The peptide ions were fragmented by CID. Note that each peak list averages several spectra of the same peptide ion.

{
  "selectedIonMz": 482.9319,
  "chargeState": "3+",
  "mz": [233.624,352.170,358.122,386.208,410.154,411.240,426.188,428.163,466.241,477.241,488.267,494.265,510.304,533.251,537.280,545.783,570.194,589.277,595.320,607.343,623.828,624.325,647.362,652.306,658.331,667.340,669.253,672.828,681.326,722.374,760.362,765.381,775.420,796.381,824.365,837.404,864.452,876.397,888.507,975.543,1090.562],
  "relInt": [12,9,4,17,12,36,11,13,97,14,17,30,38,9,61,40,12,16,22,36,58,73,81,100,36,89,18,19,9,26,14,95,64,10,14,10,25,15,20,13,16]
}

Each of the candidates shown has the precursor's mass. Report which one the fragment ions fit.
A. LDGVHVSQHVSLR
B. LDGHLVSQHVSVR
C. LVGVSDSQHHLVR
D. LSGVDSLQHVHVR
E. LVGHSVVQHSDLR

D (LSGVDSLQHVHVR).

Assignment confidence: high, 99%
Fragment assignments:
y12++: 667.340
y5: 647.362
y11++ isotope: 624.325
y6: 775.420
y9-NH3++: 537.280
y11++: 623.828
y9++: 545.783
y4: 510.304
y3: 411.240
y12-H2O++: 658.331
y10++: 595.320
y7: 888.507
y8++: 488.267
y9: 1090.562
parent-NH3+++: 477.241
y8: 975.543